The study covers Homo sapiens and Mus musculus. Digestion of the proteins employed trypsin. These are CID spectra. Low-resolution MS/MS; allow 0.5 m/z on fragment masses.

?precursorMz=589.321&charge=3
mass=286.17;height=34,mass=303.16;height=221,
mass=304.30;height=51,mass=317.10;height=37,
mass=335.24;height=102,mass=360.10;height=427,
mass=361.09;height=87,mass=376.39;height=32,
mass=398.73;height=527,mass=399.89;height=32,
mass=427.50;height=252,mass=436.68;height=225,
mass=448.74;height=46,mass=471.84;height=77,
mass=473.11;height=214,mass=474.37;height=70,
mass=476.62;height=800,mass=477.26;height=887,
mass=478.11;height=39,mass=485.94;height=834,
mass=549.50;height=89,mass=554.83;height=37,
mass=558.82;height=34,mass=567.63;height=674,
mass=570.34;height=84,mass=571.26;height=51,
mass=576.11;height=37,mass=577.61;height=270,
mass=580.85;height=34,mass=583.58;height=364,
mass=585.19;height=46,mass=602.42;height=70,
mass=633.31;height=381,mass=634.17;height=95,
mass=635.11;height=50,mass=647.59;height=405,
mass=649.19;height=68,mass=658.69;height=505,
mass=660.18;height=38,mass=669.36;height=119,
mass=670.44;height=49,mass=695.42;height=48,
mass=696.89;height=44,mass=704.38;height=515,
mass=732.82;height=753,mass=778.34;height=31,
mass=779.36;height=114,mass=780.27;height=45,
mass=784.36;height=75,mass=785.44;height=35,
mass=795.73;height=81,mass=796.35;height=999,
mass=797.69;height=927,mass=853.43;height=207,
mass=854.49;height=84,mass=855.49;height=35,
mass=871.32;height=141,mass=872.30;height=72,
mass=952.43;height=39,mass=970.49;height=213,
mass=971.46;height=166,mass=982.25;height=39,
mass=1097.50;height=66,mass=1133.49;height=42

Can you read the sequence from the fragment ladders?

The precursor has m/z 589.321 and charge 3+, which gives a neutral mass of 1764.941 Da.

y ions: C-terminus first, starting mass water plus a proton (19.018):
y2 303.16: +284.14 = a mass that would fit F + H, or H + M(+15.99), or Q + R
y3 360.10: +56.94 = G
y4 473.11: +113.01 = L/I
y5 633.31: +160.20 = C(+57.02)
y ion 1097.50: +464.19 = an open gap
From the end of the y ladder to the whole peptide (MH+): 668.45 = an open gap

For the b series, read from the N-terminus and start from a proton (1.007):
b ion 570.34: +569.33 = an open gap
b ion 669.36: +99.02 = V
b ion 784.36: +115.00 = D
b ion 871.32: +86.96 = S
b ion 970.49: +99.17 = V
b ion 1133.49: +163.00 = Y

Result: <569.33>VDSVYC[Carbamidomethyl]LG<284.14>, incomplete where a mass is shown. Leu and Ile weigh the same, so both are written L.

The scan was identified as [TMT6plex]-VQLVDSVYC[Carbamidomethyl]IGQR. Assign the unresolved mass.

Gap 569.33 -> [TMT6plex]-VQL (569.374)
Gap 284.14 -> QR (284.160)
The whole peptide comes to 1764.940 Da, against 1764.941 measured.

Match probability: 99%
Annotation:
303.16  y2
317.10  y5^2
335.24  b4^2
360.10  y3
361.09  y3 13C
398.73  y6^2
427.50  b6-H2O^2
436.68  b6^2
473.11  y4
476.62  b7-H2O^2
485.94  b7^2
549.50  y9^2
567.63  b8^2
570.34  b3
583.58  precursor-H2O^3
633.31  y5
634.17  y5 13C
647.59  b9^2
669.36  b4
670.44  b4 13C
732.82  b11^2
779.36  y6-NH3
780.27  y6-NH3 13C
784.36  b5
785.44  b5 13C
796.35  y6 or b12^2
853.43  b6-H2O
854.49  b6-H2O 13C
871.32  b6
872.30  b6 13C
970.49  b7
971.46  b7 13C
1097.50  y9
1133.49  b8